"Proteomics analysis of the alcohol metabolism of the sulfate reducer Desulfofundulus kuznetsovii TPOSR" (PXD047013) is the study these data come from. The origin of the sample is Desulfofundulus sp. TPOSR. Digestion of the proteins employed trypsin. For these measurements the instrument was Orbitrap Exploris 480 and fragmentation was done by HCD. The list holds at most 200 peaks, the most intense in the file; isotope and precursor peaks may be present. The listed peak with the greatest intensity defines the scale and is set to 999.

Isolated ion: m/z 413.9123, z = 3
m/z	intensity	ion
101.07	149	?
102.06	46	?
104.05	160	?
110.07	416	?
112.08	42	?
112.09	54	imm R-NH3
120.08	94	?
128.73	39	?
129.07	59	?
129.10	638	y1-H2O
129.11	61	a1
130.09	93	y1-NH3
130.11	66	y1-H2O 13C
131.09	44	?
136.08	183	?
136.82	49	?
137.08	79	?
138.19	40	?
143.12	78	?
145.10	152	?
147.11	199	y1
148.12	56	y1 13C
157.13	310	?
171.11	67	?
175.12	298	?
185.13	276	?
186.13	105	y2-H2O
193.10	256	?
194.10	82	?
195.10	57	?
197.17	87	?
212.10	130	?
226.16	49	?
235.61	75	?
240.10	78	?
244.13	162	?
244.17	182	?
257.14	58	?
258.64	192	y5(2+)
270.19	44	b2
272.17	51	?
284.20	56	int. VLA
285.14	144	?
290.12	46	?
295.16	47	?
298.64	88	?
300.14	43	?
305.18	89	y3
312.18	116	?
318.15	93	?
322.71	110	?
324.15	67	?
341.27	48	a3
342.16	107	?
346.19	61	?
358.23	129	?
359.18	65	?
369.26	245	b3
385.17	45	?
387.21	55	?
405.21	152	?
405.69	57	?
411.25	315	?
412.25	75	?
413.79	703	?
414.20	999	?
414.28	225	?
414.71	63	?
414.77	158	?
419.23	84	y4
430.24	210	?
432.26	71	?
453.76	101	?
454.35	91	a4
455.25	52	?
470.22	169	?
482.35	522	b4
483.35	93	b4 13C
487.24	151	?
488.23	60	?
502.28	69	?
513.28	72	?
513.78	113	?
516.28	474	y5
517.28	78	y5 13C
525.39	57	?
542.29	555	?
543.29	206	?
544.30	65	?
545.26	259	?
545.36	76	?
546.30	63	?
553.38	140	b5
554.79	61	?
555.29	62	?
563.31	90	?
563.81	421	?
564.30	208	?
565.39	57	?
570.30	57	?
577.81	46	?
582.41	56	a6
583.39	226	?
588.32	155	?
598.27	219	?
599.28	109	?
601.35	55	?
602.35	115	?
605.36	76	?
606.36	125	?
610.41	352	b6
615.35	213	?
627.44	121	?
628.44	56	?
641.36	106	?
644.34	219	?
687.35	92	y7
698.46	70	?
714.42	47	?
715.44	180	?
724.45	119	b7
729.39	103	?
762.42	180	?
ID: RIVLAGNPNTGK (confidence 99%)
Formula: C53H94N18O16
Monoisotopic mass: 1238.7095 Da
Error: +4.5 ppm
Share of listed intensity explained: 23%
Observed mass: 1238.715 Da
Order not shown by the fragments: R1-I2, T10-G11